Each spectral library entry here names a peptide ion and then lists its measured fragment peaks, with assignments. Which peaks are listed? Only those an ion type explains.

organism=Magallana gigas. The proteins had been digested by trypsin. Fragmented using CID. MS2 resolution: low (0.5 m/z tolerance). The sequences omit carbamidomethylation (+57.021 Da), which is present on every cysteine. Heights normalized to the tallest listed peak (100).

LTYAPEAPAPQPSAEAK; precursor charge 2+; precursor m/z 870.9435
360.29	5	b(3)-H2O
378.30	2	b(3)
421.24	5	a(4)
431.31	3	b(4)-H2O
449.32	13	b(4)
450.41	3	b(4) isotope
533.81	2	y(11)++
602.40	18	y(6)
603.44	8	y(6) isotope
647.06	72	y(13)++
657.41	3	b(6)-H2O
675.34	5	b(6)
682.61	22	y(14)++
718.47	4	a(7)
728.45	24	b(7)-H2O
729.45	9	b(7)-H2O isotope
746.45	30	b(7)
747.45	9	b(7) isotope
764.12	15	y(15)++
827.51	28	y(8)
828.51	11	y(8) isotope
862.17	8	parent-H2O++
896.48	3	b(9)-H2O
914.50	11	b(9)
915.48	5	b(9) isotope
995.56	100	y(10)
996.57	48	y(10) isotope
1066.58	14	y(11)
1067.57	8	y(11) isotope
1139.60	13	b(11)
1140.66	8	b(11) isotope
1195.64	3	y(12)
1292.72	74	y(13)
1293.68	44	y(13) isotope
1594.83	2	b(16)
How sure: 99%

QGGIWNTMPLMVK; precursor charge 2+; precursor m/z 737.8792
525.28	8	b(5)-NH3
542.30	2	b(5)
560.42	3	y(9)++
587.43	19	y(5)
588.41	3	y(5) isotope
639.42	2	b(6)-NH3
718.47	8	y(6)
729.08	100	parent-H2O++
819.47	9	y(7)
820.56	3	y(7) isotope
870.51	3	b(8)-H2O
871.44	3	b(8)-NH3
888.47	3	b(8)
915.60	5	y(8)-H2O
916.60	3	y(8)-H2O isotope
933.52	15	y(8)
934.55	6	y(8) isotope
1119.54	13	y(9)
1120.62	6	y(9) isotope
1229.57	2	b(11)
How sure: 99%